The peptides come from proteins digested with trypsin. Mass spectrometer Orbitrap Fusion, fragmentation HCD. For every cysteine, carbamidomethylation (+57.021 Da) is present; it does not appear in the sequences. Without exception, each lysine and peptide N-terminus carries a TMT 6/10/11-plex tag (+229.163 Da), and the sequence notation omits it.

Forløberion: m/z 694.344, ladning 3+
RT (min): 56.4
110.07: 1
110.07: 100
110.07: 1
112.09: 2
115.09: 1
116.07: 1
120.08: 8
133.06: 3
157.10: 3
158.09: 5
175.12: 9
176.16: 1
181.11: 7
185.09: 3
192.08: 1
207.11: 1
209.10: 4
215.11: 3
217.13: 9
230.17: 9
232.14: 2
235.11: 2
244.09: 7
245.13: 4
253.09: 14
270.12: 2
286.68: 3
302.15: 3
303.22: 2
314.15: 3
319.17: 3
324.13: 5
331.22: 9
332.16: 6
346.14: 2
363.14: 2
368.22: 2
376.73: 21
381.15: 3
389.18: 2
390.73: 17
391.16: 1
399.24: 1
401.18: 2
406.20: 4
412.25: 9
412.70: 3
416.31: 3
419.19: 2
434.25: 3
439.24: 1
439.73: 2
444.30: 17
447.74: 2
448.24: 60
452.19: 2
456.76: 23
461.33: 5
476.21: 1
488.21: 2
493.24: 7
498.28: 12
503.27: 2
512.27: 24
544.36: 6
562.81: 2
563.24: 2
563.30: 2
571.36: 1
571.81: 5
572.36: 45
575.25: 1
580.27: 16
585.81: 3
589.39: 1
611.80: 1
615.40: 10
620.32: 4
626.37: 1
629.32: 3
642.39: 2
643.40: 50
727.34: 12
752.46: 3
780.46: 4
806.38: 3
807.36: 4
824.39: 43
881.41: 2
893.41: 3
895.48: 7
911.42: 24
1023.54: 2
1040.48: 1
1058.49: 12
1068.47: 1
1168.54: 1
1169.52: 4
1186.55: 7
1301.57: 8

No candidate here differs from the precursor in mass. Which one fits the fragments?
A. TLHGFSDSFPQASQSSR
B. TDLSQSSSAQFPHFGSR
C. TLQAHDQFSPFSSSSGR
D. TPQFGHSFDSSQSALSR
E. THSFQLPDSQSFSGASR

(C)

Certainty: almost certain, 99%
Peak annotations:
* 110.07 = immonium H
* 112.09 = immonium R-NH3
* 120.08 = immonium F
* 157.10 = internal-SP-CO
* 158.09 = y_1-NH3+
* 175.12 = y_1+
* 181.11 = internal-AH-CO
* 185.09 = internal-SP
* 207.11 = internal-FS-CO
* 209.10 = internal-AH
* 215.11 = y_2-NH3+
* 217.13 = internal-PF-CO
* 230.17 = tag ion
* 232.14 = y_2+
* 235.11 = internal-FS
* 244.09 = internal-DQ
* 245.13 = internal-PF
* 253.09 = internal-HD
* 302.15 = y_3-NH3+
* 303.22 = a_1+
* 314.15 = internal-FSP-H2O
* 319.17 = y_3+
* 324.13 = internal-AHD
* 331.22 = b_1+
* 332.16 = internal-FSP
* 381.15 = internal-HDQ
* 389.18 = y_4-NH3+
* 390.73 = b_5++
* 391.16 = internal-DQF
* 406.20 = y_4+
* 412.70 = y_8++
* 416.31 = a_2+
* 419.19 = internal-SPFS
* 439.24 = b_6-H2O++
* 439.73 = b_6-NH3++
* 444.30 = b_2+
* 448.24 = b_6++
* 452.19 = internal-QAHD
* 476.21 = y_5-NH3+
* 493.24 = y_5+
* 503.27 = b_7-H2O++
* 512.27 = b_7++
* 544.36 = a_3+
* 563.24 = y_6-NH3+
* 572.36 = b_3+
* 580.27 = y_6+
* 585.81 = b_8++
* 615.40 = a_4+
* 620.32 = b_9-H2O++
* 626.37 = b_4-NH3+
* 629.32 = b_9++
* 643.40 = b_4+
* 727.34 = y_7+
* 752.46 = a_5+
* 780.46 = b_5+
* 806.38 = y_8-H2O+
* 807.36 = y_8-NH3+
* 824.39 = y_8+
* 893.41 = y_9-H2O+
* 895.48 = b_6+
* 911.42 = y_9+
* 1023.54 = b_7+
* 1040.48 = y_10-H2O+
* 1058.49 = y_10+
* 1168.54 = y_11-H2O+
* 1169.52 = y_11-NH3+
* 1186.55 = y_11+
* 1301.57 = y_12+